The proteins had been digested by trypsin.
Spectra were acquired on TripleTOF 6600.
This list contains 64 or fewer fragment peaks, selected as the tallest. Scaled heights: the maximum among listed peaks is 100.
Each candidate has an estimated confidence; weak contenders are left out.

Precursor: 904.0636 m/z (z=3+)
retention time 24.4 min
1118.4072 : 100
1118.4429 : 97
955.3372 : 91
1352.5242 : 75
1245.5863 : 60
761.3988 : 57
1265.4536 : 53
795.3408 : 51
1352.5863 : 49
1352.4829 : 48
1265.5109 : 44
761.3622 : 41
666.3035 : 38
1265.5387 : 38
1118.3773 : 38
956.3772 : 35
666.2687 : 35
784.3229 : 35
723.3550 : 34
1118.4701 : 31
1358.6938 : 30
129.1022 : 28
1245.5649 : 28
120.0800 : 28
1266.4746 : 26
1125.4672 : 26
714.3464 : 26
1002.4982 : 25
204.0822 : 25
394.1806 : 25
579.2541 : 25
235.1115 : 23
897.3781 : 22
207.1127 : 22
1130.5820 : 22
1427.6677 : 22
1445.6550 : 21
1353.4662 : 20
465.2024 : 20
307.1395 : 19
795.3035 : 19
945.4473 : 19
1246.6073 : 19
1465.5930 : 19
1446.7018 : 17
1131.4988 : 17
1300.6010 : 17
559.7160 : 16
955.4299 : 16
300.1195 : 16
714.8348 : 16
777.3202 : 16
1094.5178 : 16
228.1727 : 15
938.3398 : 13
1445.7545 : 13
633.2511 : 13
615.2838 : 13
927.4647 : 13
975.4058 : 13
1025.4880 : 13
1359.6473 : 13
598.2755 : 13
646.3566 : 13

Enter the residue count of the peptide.
A total of 24 residues.

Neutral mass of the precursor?
Mass (neutral) 2709.169 Da, computed as (m/z − 1.00728) × 3.

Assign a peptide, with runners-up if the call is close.
FSVKPSDPSGQDLSFYC[Carbamidomethyl]ESNASC[Carbamidomethyl]K
ID confidence: secure

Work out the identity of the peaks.
120.0800 = immonium F, 129.1022 = y1-18, 207.1127 = a2, 235.1115 = b2, 300.1195 = internal PSD, 307.1395 = y2, 394.1806 = y3, 559.7160 = y9(2+), 579.2541 = y5, 633.2511 = y10(2+), 646.3566 = b6, 714.3464 = b14-18(2+), 714.8348 = b14-17(2+), 723.3550 = b14(2+), 777.3202 = y7-18, 795.3408 = y7, 927.4647 = b9-18, 938.3398 = y8-17, 975.4058 = y17(2+), 1002.4982 = b10, 1118.4072 = y9, 1245.5649 = b12, 1265.5109 = y10, 1352.5242 = y11, 1427.6677 = b14-18, 1465.5930 = y12

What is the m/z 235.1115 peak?
At m/z 235.1115 the ion is b2, which denotes the first 2 residues (FS), charge 1+.